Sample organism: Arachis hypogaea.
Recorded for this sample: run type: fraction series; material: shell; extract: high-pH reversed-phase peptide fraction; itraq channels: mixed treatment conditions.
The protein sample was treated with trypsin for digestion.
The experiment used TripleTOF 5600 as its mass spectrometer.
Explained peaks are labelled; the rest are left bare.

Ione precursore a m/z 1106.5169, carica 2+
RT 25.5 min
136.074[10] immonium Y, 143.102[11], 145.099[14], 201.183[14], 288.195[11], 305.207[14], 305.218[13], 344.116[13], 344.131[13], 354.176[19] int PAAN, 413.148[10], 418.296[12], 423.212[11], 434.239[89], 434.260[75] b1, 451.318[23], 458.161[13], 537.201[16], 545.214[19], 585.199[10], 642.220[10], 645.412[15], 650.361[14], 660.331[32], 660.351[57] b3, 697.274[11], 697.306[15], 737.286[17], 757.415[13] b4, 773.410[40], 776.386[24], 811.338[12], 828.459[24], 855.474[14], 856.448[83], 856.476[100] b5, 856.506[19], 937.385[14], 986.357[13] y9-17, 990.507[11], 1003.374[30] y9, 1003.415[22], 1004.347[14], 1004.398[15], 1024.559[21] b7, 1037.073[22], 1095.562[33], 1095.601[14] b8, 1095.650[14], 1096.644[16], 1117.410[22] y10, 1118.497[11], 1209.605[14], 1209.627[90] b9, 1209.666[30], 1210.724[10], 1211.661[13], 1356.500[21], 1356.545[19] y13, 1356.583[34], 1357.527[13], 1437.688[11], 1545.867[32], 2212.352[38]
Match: (itraq8)-EPEPVPAANPMDNSGYGY
ID confidence: 90%
Alternatives: none in contention
Modified residues: an iTRAQ 8-plex tag on the N-terminus | Molecular formula: C90[13C]7H142N23[15N]O33S | Precursor error: +4.3 ppm | Bond coverage: 7 of 17 | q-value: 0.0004 | Order not fixed by the main ion series: P2-E3, P6-A7, P10-Y18